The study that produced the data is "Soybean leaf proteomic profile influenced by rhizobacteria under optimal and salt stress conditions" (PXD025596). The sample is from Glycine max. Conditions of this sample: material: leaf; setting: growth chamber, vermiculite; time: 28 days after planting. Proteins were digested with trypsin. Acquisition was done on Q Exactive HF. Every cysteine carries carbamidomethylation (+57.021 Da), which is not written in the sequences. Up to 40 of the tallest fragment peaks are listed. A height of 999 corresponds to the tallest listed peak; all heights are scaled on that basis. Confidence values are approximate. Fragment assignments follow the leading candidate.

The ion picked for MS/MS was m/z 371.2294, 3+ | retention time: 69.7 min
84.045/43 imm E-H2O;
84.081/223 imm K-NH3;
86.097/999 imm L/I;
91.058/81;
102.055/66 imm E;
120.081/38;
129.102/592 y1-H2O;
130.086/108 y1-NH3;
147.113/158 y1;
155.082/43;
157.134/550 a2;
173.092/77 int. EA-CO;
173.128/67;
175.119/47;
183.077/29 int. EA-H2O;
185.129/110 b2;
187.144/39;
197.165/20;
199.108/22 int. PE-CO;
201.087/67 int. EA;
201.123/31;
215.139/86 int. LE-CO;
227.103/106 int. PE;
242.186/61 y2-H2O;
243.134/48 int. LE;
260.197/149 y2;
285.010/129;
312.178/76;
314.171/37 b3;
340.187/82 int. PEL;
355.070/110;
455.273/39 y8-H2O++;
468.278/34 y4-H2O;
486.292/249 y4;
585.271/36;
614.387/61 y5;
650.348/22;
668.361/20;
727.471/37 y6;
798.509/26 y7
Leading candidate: ALEALKPELK
Assignment confidence: 0.99
Alternative assignments: n/a
Modifications: none
Calculated mass: 1110.6649 Da
Mass error: +1.4 ppm
Backbone bonds with an ion: 7 of 9
From protein: malate dehydrogenase (LOC100814078, C6TGD9)
Position in protein: 383-392
Observed mass: 1110.666 Da